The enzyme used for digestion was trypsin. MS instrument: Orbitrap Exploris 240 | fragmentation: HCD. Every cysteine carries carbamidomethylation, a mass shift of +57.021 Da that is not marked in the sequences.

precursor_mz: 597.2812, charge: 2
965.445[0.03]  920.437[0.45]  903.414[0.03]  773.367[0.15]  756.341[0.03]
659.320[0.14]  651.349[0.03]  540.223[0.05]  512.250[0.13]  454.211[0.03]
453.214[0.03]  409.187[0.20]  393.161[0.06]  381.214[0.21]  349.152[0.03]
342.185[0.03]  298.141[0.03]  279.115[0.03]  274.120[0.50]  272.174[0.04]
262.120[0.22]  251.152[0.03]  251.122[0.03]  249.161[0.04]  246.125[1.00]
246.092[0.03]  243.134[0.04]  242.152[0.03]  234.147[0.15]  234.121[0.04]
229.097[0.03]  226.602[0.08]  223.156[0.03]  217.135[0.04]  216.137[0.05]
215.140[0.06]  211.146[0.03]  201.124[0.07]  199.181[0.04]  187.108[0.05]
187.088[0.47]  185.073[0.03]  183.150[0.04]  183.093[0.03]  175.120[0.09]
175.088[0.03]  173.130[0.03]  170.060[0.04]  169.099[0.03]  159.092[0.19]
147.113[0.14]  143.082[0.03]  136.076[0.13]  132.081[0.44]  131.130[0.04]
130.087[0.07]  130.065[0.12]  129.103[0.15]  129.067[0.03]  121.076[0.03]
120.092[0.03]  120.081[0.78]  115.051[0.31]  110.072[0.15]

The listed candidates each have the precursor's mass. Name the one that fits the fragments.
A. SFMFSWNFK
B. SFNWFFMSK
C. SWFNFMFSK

The peptide is SWFNFMFSK (C).

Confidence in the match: confident, 99%
Annotation: {"147.113": "y1", "234.147": "y2", "381.214": "y3", "512.250": "y4", "659.320": "y5", "773.367": "y6", "920.437": "y7", "274.120": "b2", "129.103": "y1-H2O", "130.087": "y1-NH3", "216.137": "y2-H2O", "756.341": "y6-NH3", "903.414": "y7-NH3", "246.125": "a2", "251.122": "internal FM-CO", "262.120": "internal FN", "279.115": "internal FM", "393.161": "internal NFM", "409.187": "internal FNF", "120.081": "imm. F", "159.092": "imm. W"}